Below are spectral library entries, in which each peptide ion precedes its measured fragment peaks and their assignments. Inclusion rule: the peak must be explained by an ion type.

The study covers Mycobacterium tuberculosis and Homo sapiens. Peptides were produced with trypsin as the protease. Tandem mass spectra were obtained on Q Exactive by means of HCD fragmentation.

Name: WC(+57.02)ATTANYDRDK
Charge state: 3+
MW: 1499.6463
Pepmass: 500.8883
[129.1022:48] y1-H2O;
[130.0861:19] y1-NH3;
[133.0429:12] C(cam) immonium;
[136.0755:49] Y immonium;
[147.1125:24] y1;
[159.0914:100] W immonium;
[319.1219:6] a2;
[333.1222:9] int. C(+57.02)AT;
[405.6890:6] y6++;
[418.2404:15] y3;
[441.2077:6] y7++;
[491.7324:8] y8++;
[533.2661:17] y4;
[542.2561:11] y9++;
[696.3297:22] y5;
[793.3472:13] y6-NH3;
[810.3730:28] y6;
[864.3812:7] y7-NH3;
[881.4086:22] y7;
[982.4579:15] y8;
[1083.5035:11] y9
Estimated confidence: 99%